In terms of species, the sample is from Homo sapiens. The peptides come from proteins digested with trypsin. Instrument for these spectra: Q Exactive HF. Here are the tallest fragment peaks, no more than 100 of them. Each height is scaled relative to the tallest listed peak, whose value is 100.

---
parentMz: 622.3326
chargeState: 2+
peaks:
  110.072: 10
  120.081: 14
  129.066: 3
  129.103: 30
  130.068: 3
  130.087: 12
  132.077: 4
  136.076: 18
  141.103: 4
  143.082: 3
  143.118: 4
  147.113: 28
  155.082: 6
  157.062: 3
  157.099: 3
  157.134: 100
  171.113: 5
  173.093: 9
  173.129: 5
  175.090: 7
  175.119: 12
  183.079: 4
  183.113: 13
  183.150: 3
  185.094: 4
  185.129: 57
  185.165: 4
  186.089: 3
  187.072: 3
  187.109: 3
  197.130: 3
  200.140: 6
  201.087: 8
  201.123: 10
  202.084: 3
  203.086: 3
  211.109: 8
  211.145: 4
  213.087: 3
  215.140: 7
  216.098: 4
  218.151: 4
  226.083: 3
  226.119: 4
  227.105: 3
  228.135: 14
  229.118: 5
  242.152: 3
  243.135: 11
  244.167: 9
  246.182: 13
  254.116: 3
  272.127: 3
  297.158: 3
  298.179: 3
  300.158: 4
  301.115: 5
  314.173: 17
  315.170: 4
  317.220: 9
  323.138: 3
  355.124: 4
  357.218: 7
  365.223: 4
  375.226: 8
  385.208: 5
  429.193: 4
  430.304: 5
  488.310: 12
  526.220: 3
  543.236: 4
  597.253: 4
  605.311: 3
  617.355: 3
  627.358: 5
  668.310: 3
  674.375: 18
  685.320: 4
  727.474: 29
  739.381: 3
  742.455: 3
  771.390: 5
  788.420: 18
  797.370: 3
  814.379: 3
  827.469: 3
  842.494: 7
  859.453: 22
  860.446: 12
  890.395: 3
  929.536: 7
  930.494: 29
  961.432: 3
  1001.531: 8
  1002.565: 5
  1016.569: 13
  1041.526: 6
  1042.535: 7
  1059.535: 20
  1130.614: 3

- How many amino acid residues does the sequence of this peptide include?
  It contains 12 residues.

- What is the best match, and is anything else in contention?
  ALEAANGELEVK (0.99)

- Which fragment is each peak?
  m/z 129.103: y1-18
m/z 130.087: y1-17
m/z 143.082: AA internal
m/z 147.113: y1
m/z 157.134: a2
m/z 173.093: EA-28 internal
m/z 183.079: EA-18 internal
m/z 185.129: b2
m/z 186.089: AN internal
m/z 187.072: GE internal
m/z 201.087: EA internal
m/z 201.123: EV-28 internal
m/z 211.109: EV-18 internal
m/z 215.140: LE-28 internal
m/z 229.118: EV internal
m/z 243.135: LE internal
m/z 246.182: y2
m/z 254.116: EAA-18 internal
m/z 272.127: EAA internal
m/z 300.158: GEL internal
m/z 301.115: NGE internal
m/z 314.173: b3
m/z 357.218: y3-18
m/z 375.226: y3
m/z 385.208: b4
m/z 488.310: y4
m/z 617.355: y5
m/z 674.375: y6
m/z 771.390: y7-17
m/z 788.420: y7
m/z 859.453: y8
m/z 930.494: y9
m/z 1041.526: y10-18
m/z 1042.535: y10-18 iso1
m/z 1059.535: y10

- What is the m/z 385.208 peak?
  For m/z 385.208, the assignment is b4: the first 4 residues (ALEA), charge 1+.

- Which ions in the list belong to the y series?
  y1, y2, y3, y4, y5, y6, y7, y8, y9 and y10.

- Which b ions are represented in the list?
  b2, b3 and b4.